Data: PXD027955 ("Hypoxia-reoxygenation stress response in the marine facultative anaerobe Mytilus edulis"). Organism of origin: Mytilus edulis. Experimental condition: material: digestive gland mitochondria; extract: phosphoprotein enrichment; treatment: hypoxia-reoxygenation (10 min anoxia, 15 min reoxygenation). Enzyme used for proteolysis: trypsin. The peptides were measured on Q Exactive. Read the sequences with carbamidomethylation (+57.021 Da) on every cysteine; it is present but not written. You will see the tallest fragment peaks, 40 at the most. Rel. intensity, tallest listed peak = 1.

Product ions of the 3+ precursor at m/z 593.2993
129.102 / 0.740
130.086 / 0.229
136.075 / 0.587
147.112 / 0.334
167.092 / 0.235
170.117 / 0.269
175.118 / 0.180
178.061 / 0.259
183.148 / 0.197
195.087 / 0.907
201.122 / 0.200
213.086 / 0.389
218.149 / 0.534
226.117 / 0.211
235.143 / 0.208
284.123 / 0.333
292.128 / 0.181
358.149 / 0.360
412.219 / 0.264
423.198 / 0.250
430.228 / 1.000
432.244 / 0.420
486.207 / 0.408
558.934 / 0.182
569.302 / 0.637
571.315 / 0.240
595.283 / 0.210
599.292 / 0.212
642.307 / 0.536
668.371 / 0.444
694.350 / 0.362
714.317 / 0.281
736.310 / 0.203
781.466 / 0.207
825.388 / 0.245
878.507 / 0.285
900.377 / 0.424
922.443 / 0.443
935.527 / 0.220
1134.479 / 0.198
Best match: GHYQIDEGPIVHGLDK
Confidence: 99%
Mods: none | Theoretical neutral mass: 1776.8795 Da | Intensity explained: 53% | Protein: Tyrosine-protein kinase (MEDL_33997, A0A8S3SQZ9) | Precursor neutral mass: 1776.876 Da | Order not fixed by the main ion series: G1-H2, P9-I10, G13-D15
Annotated peaks: 195.087 (b2+); 129.102 (y1-H2O+); 569.302 (y5+); 136.075 (imm. Y); 668.371 (y6+); 900.377 (b8+); 432.244 (y4+); 486.207 (b4+); 358.149 (b3+); 147.112 (y1+); 284.123 (internal-EGP); 878.507 (y8+); 714.317 (b6+); 423.198 (internal-HGLD); 167.092 (a2+); 130.086 (y1-NH3+); 935.527 (y9+); 599.292 (b5+); 292.128 (internal-YQ)